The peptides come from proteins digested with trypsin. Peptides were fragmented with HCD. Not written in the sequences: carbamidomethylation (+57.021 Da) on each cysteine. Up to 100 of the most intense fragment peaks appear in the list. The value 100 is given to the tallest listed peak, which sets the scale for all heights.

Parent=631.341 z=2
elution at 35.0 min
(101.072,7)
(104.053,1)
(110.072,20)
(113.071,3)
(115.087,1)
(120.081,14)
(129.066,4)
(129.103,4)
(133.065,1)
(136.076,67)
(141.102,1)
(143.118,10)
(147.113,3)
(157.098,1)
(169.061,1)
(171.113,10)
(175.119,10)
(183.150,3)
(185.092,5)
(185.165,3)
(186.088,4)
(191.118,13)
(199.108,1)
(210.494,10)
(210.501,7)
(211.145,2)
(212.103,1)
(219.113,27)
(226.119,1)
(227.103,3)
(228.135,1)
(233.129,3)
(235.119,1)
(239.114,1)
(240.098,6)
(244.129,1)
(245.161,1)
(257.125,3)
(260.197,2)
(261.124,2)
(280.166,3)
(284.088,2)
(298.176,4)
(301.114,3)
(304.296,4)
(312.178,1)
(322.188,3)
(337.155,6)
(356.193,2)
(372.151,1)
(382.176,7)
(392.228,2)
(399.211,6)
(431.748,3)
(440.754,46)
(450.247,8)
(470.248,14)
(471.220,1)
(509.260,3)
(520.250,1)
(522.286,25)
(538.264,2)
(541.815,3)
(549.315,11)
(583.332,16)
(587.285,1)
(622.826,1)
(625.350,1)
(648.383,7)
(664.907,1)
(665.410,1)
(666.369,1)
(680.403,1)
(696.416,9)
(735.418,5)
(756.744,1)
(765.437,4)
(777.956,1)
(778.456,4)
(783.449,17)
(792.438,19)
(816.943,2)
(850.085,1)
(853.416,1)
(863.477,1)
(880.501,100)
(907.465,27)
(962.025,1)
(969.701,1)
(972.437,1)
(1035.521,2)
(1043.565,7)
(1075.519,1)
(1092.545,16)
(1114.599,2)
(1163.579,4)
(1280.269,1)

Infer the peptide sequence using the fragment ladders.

The precursor at m/z 631.341, charge 2+, has a neutral mass of 1260.667 Da.

The y-ion series, read from the C-terminus, with a start of 19.018 (water plus a proton):
y1 175.119: +156.101 = R
y2 312.178: +137.059 = H
y3 399.211: +87.033 = S
y4 470.248: +71.037 = A
y5 583.332: +113.084 = L/I
y6 696.416: +113.084 = L/I
y7 783.449: +87.033 = S
y8 880.501: +97.052 = P
y9 1043.565: +163.064 = Y
y10 1114.599: +71.034 = A
Mass difference, last y ion to MH+: 147.08 = F

b fragments, read from the N-terminus, starting with one proton (1.007):
b2 219.113: +218.106 = possibly A + F
b3 382.176: +163.063 = Y
b ion 792.438: +410.262 = a stretch that the mass alone does not identify

Matched peptide: FAYPSLLASHR. Calculated mass: 1260.662 Da. Caveat: nothing in these steps tells L from I.

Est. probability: 99%
Fragment matches:
* 110.072 = immonium H
* 120.081 = immonium F
* 136.076 = immonium Y
* 157.098 = int. PS-CO
* 175.119 = y1
* 185.092 = int. PS
* 191.118 = a2
* 219.113 = b2
* 233.129 = int. YP-CO
* 261.124 = int. YP
* 280.166 = int. PSL-H2O
* 298.176 = int. PSL
* 312.178 = y2
* 382.176 = b3
* 392.228 = y7++
* 399.211 = y3
* 431.748 = y8-H2O++
* 440.754 = y8++
* 470.248 = y4
* 522.286 = y9++
* 583.332 = y5
* 622.826 = precursor-NH3++
* 696.416 = y6
* 765.437 = y7-H2O
* 783.449 = y7
* 792.438 = b7
* 880.501 = y8
* 1043.565 = y9
* 1114.599 = y10